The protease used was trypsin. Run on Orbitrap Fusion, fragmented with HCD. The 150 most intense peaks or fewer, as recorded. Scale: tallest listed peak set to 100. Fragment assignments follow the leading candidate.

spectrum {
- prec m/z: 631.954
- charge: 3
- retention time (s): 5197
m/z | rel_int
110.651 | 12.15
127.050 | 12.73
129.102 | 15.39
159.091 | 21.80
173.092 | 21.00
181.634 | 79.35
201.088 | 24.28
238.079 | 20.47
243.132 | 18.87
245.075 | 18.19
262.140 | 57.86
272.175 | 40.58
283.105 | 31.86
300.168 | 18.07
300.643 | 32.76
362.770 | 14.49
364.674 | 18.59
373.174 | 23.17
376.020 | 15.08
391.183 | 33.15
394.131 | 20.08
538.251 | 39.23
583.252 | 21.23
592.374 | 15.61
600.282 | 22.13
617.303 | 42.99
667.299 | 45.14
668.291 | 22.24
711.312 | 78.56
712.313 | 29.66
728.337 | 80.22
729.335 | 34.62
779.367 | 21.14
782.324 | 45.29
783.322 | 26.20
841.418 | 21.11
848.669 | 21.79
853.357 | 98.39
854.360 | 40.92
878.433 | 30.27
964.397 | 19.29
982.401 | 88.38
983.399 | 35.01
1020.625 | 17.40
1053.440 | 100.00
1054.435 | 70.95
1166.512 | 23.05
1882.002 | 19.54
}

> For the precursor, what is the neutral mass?
Subtract 1.00728 from the m/z and multiply the result by 3: 1892.840 Da.

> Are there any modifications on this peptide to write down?
Nope.

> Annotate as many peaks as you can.
262.140  y2 +DK
391.183  y3 +E
538.251  y4 +F
667.299  y5 +E
782.324  y6 +D
853.357  y7 +A
982.401  y8 +E
1053.440  y9 +A
1166.512  y10 +L
300.168  b2 +WL
600.282  b5 +EGN
728.337  b6 +Q
841.418  b7 +L
129.102  y1-H2O
373.174  y3-H2O
964.397  y8-H2O
583.252  b5-NH3
711.312  b6-NH3
272.175  a2
173.092  AE-CO internal
201.088  AE internal
243.132  LE internal
245.075  DE internal
159.091  Imm-W
712.313  b6-NH3 iso1
729.335  b6 iso1
783.322  y6 iso1
854.360  y7 iso1
983.399  y8 iso1
1054.435  y9 iso1

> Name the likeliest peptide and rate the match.
- WLEGNQLAEADEFEDK [99%]

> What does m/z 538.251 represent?
Identity of m/z 538.251: y4 - the last 4 residues (FEDK), charge 1+.

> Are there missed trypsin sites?
Missed sites: 0.